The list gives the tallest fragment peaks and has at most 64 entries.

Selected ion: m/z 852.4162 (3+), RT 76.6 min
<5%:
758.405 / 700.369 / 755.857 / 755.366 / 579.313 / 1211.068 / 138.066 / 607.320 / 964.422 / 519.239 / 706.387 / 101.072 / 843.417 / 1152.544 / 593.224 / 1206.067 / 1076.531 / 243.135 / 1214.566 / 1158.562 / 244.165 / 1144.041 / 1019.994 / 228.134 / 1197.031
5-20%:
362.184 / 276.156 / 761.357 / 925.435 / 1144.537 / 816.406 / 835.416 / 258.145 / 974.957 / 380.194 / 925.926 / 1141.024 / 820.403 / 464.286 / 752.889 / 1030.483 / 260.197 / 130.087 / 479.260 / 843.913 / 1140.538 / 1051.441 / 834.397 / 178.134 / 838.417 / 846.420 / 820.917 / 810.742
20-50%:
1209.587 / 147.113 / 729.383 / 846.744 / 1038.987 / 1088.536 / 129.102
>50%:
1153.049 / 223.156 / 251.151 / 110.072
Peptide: HIEVQVAQETRNVSTGSAENEEK (prob. 99%)
Mods: none | Chemical formula: C104H171N33O42 | Calculated monoisotopic mass: 2554.2259 Da | Precursor mass error: +0.3 ppm | Matched intensity: 76% | Cleavages seen: 12 of 22 | Protein: C-Jun-amino-terminal kinase-interacting protein 4 (SPAG9, O60271) | Taxon: Homo sapiens | Neutral mass: 2554.227 Da
Annotation: {"imm. Q": 101.072, "imm. H": 110.072, "y1-H2O": 129.102, "y1-NH3": 130.087, "y1": 147.113, "a2": 223.156, "VQ internal": 228.134, "IE internal": 243.135, "b2": 251.151, "y2-H2O": 258.145, "y2": 276.156, "b3-H2O": 362.184, "b3": 380.194, "b4": 479.260, "y4": 519.239, "b5": 607.320, "b6": 706.387, "b13++": 752.889, "y14++": 761.357, "b15-NH3++": 838.417, "precursor-H2O+++": 846.420, "precursor-NH3+++": 846.744, "y17++": 925.435, "y9": 964.422, "y18++": 974.957, "y19-NH3++": 1030.483, "y19++": 1038.987, "y10": 1051.441, "y20++": 1088.536, "b21++": 1140.538, "y21-H2O++": 1144.041, "y21-NH3++": 1144.537, "y21++": 1153.049, "y22++": 1209.587}

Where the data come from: The specimen is from Homo sapiens. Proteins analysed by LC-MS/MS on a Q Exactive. Sample details: method: Q Exactive, LC-MS/MS. Proteolytic enzyme: trypsin. Fragmentation mode: HCD.